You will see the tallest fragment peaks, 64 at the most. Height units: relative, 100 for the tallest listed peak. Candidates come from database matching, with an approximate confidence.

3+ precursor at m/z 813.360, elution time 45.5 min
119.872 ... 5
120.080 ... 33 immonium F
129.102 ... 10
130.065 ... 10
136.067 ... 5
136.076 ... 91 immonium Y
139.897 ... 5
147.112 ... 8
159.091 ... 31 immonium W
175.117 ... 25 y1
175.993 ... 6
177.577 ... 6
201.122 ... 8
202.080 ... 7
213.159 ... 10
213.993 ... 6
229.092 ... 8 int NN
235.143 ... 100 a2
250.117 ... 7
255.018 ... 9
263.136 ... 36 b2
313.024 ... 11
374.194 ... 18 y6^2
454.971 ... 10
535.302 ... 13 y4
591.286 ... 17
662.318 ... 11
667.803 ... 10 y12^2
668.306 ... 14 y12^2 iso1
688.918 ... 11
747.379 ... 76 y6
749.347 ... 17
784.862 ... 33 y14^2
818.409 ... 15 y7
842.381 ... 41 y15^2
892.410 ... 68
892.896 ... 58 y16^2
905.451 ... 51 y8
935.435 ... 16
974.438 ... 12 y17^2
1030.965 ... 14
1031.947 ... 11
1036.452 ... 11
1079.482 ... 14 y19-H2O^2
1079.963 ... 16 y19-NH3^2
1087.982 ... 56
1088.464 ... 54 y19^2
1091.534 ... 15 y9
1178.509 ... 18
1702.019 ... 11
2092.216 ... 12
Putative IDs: {"YVNNYTN[Deamidated]SFGGEWSAPDTMKR": "high", "YVN[Deamidated]NYTNSFGGEWSAPDTMKR": "very low"}
Too few site-determining ions to place the modification firmly.
Formula: C107H152N28O36S | Calculated mass: 2437.0645 Da | Species: Homo sapiens | Observed mass: 2437.058 Da | Stretches of unproven order: Y1-V2, S8-F9, G10-E12, P16-D17, T18-K20

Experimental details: Biological source: Homo sapiens. The protease used was trypsin. Frag. method: HCD.